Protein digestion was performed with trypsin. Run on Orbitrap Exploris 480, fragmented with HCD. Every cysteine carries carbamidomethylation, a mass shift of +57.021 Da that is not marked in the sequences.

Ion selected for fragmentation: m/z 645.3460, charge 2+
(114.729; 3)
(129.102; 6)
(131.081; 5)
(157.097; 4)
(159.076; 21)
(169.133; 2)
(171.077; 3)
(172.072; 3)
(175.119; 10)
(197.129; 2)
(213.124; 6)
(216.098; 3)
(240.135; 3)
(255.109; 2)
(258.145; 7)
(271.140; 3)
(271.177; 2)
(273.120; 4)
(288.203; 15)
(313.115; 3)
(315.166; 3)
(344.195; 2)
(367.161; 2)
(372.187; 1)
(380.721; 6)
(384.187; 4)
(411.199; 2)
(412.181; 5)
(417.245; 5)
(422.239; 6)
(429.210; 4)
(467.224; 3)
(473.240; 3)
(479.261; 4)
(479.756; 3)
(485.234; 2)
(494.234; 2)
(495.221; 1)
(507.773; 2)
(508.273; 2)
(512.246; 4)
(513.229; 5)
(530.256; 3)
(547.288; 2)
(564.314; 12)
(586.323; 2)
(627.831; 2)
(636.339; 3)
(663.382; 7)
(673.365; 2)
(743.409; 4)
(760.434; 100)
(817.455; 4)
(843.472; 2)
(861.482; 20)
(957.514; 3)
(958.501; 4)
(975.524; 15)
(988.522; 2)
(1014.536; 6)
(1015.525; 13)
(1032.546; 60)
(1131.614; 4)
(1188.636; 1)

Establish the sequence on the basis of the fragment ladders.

Neutral precursor mass: 1288.677 Da, from m/z 645.3460 at charge 2+.

Reading the y ions from the C-terminus, with water plus a proton (19.018) as the start:
y1 175.119: +156.101 = R
y2 288.203: +113.084 = L/I
y3 417.245: +129.042 = E
y4 564.314: +147.069 = F
y5 663.382: +99.068 = V
y6 760.434: +97.052 = P
y7 861.482: +101.048 = T
y8 975.524: +114.042 = N
y9 1032.546: +57.022 = G
y10 1131.614: +99.068 = V
y11 1188.636: +57.022 = G
MH+ exceeds the last y ion by 101.05, corresponding to T

The b-ion series, read from the N-terminus, with a start of 1.007 (one proton):
b2 159.076: +158.069 = a gap that may be A + S, or G + T (this step gives no order)
b3 258.145: +99.069 = V
b4 315.166: +57.021 = G
b5 429.210: +114.044 = N
b6 530.256: +101.046 = T

The spectrum matches TGVGNTPVFELR, whose calculated mass is 1288.678 Da. Note that the steps do not separate L from I.

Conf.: almost certain, 99%
Peak identities:
129.102 int GV-28
131.081 a2
157.097 int GV
159.076 b2
169.133 int PV-28
172.072 int GN
175.119 y1
197.129 int PV
216.098 int NT
240.135 b3-18
255.109 int GNT-18
258.145 b3
271.140 int VGN
271.177 y2-17
273.120 int GNT
288.203 y2
315.166 b4
344.195 int PVF
372.187 int VGNT
380.721 y6^2
411.199 b5-18
412.181 b5-17
417.245 y3
422.239 y7-18^2
429.210 b5
473.240 int PVFE
479.261 y8-18^2
479.756 y8-17^2
507.773 y9-18^2
508.273 y9-18^2 iso1
512.246 b6-18
513.229 b6-17
530.256 b6
547.288 y4-17
564.314 y4
586.323 int PVFEL
636.339 prec-18^2
663.382 y5
743.409 y6-17
760.434 y6
843.472 y7-18
861.482 y7
957.514 y8-18
958.501 y8-17
975.524 y8
1014.536 y9-18
1015.525 y9-17
1032.546 y9
1131.614 y10
1188.636 y11